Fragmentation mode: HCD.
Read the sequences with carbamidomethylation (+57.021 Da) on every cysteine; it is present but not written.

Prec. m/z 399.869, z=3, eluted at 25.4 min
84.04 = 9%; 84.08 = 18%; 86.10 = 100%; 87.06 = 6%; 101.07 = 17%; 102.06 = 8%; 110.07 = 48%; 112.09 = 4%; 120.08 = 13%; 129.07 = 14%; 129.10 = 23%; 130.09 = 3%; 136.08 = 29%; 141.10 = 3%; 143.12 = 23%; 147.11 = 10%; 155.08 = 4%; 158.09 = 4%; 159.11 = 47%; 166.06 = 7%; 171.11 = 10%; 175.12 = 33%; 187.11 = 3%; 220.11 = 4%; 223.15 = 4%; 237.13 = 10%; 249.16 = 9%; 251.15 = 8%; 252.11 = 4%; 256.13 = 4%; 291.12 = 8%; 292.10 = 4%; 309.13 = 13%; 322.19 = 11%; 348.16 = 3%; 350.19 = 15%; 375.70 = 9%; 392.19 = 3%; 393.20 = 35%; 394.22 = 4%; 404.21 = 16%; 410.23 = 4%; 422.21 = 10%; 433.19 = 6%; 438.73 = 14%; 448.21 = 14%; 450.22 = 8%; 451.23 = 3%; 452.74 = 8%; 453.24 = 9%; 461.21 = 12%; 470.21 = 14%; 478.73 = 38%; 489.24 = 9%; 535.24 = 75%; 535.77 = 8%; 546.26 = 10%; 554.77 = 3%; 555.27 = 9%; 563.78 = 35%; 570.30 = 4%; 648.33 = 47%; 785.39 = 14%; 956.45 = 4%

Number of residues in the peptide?
Residue count: 12.

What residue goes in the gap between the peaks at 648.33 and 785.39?
The difference is 137.06, which corresponds to histidine (H), residue mass 137.06.

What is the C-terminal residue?
R, arginine.

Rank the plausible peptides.
AGLGNHLSGSER (near certain, 99%)

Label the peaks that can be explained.
175.12 y1
448.21 y4
535.24 y5
648.33 y6
785.39 y7
393.20 y7^2+
450.22 y8^2+
956.45 y9
478.73 y9^2+
563.78 y11^2+
129.07 b2
375.70 b8^2+
404.21 b9^2+
158.09 y1-NH3
470.21 y9-NH3^2+
554.77 y11-H2O^2+
555.27 y11-NH3^2+
101.07 a2
143.12 internal-GL-CO
171.11 internal-GL
223.15 internal-HL-CO
251.15 internal-HL
252.11 internal-NH
309.13 internal-GNH
422.21 internal-LGNH
84.04 immonium E-H2O
86.10 immonium L/I
87.06 immonium N
102.06 immonium E
110.07 immonium H
112.09 immonium R-NH3

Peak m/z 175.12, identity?
m/z 175.12 is y1: the last residue (R), charge 1+.

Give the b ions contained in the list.
b2, b8 and b9.